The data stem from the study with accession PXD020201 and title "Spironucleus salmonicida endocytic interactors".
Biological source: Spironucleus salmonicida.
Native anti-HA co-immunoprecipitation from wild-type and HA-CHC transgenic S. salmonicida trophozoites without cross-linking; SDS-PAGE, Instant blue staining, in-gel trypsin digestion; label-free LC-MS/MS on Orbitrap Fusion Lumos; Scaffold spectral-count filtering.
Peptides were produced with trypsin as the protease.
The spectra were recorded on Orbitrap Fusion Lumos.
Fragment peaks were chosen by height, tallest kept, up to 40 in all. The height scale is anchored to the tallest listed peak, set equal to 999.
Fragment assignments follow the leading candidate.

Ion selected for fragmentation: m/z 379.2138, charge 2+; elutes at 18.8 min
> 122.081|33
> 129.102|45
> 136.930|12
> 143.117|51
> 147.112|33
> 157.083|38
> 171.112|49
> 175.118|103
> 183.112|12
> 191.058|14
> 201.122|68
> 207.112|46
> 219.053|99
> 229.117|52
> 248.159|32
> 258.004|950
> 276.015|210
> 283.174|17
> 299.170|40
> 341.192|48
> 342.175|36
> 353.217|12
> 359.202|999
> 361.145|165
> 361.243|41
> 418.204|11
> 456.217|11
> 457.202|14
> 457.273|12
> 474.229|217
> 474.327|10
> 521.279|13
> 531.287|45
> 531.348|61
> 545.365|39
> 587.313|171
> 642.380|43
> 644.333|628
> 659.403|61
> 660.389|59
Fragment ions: 175.12 is y1 | 359.20 is y3 | 474.23 is y4 | 587.31 is y5 | 644.33 is y6 | 171.11 is b2 | 341.19 is y3-H2O | 342.18 is y3-NH3 | 456.22 is y4-H2O | 457.20 is y4-NH3 | 143.12 is a2 | 201.12 is int(ID-CO) | 229.12 is int(ID)
Match: LGIDPSR
Probability correct: 99%
PTMs: none
Theoretical neutral mass: 756.4130 Da
Precursor error: +0.1 ppm
Share of listed intensity explained: 53%
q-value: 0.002
Residues the ladder does not order: P5-S6